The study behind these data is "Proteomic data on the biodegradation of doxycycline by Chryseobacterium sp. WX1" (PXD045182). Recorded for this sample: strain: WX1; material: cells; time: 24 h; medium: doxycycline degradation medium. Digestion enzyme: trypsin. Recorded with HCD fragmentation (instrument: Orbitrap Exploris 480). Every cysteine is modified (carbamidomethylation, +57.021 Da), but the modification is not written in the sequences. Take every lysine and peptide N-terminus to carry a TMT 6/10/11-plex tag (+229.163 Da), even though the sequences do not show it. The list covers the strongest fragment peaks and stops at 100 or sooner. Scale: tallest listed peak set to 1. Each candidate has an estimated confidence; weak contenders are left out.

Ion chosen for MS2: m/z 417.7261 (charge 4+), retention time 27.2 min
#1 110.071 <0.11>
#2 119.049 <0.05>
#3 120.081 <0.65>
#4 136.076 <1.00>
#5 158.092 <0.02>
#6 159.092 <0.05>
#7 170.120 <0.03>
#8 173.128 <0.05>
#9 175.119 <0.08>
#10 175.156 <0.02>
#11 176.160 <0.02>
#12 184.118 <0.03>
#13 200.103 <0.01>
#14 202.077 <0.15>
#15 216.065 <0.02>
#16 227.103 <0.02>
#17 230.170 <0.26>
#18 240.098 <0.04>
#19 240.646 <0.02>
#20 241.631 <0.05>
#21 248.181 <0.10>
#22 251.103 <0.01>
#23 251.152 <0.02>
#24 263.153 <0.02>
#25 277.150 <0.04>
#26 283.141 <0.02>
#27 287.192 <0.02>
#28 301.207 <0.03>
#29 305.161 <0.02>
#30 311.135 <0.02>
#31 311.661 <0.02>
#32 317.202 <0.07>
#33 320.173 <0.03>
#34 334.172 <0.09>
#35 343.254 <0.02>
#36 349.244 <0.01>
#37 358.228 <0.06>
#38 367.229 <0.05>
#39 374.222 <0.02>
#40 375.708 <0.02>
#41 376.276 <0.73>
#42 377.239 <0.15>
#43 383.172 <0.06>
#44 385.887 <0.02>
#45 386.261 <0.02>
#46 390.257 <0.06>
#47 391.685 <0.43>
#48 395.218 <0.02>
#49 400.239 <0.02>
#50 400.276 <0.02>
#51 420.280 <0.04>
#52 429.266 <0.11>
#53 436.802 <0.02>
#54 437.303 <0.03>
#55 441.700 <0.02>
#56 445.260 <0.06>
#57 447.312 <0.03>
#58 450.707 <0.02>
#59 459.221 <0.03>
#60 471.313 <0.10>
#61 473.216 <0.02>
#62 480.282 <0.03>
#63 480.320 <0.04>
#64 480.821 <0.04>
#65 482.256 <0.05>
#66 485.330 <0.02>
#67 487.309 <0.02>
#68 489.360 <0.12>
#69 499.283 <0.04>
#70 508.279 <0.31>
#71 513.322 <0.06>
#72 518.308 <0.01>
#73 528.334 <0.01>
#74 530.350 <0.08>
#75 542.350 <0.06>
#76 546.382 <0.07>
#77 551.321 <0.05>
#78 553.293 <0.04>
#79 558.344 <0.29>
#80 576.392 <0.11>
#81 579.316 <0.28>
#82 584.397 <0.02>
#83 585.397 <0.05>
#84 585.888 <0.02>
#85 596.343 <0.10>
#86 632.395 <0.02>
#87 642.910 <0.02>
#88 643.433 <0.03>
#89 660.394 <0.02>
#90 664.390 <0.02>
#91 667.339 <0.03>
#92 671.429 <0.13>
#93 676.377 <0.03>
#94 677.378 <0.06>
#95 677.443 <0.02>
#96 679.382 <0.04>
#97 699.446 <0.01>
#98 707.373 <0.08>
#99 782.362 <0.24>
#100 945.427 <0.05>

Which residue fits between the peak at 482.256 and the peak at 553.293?
The residue mass of alanine (A) is 71.037, which matches the gap of 71.037.

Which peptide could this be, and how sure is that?
1) HDANDYFSIK | 99%

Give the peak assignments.
376.28 → y(1)
489.36 → y(2)
576.39 → y(3)
367.23 → b(1)
184.12 → b(1)^2
482.26 → b(2)
241.63 → b(2)^2
553.29 → b(3)
277.15 → b(3)^2
667.34 → b(4)
334.17 → b(4)^2
782.36 → b(5)
391.69 → b(5)^2
945.43 → b(6)
473.22 → b(6)^2
383.17 → b(5)-NH3^2
110.07 → H immonium
120.08 → F immonium
136.08 → Y immonium
230.17 → cleaved tag

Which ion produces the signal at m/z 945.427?
That peak, m/z 945.427, is b(6): the first 6 residues (HDANDY), charge 1+.

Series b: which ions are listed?
b1, b2, b3, b4, b5 and b6.